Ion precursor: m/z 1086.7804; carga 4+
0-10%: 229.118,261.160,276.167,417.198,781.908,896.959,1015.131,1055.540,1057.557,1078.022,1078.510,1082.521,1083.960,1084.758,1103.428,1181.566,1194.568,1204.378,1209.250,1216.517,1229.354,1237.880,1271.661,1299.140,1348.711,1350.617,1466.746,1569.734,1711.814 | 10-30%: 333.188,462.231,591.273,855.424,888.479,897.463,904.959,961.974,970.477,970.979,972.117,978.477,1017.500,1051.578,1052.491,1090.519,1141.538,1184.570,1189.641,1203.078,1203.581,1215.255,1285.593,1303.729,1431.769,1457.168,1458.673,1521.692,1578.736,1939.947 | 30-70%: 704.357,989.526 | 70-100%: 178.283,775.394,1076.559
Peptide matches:
1. TTDVTGIIHLPEGVEM(ox)VMPGDNTEM(ox)NVELISTIAIEEGTR [likely]
Observed mass: 4343.092 Da
Fragment assignments: 276.167 = y2; 333.188 = y3; 462.231 = y4; 591.273 = y5; 704.357 = y6; 775.394 = y7; 888.479 = y8; 989.526 = y9; 1076.559 = y10; 1189.641 = y11; 1431.769 = y13; 1203.078 = y22(2+); 417.198 = b4; 1051.578 = b10; 781.908 = b15(2+); 855.424 = b16(2+); 904.959 = b17(2+); 1939.947 = b18; 970.477 = b18(2+); 1350.617 = b25(2+); 1457.168 = b27(2+); 1521.692 = b28(2+); 1194.568 = y22-NH3(2+); 1082.521 = p-NH3(4+); 229.118 = internal VE; 970.979 = b18(2+) 13C; 1203.581 = y22(2+) 13C

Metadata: The biological source of the sample is Bacillus subtilis subsp. subtilis str. 168. In-cell crosslinking mass spectrometry with the cleavable crosslinker DSSO was used to map protein-protein interactions in Bacillus subtilis. For this dataset the soluble proteome of crosslinked cells was separated by protein size exclusion chromatography into pools, each digested, with crosslinked peptides enriched and fractionated by cation exchange and peptide size exclusion chromatography before LC-MS; results were used to validate AlphaFold-Multimer models. Conditions of this sample: strain: 168; material: cells, soluble proteome; treatment: in-cell crosslinking with DSSO; extract: crosslinked peptides enriched by cation exchange and size exclusion chromatography. Proteolysis: trypsin. Recorded on Orbitrap Fusion Lumos.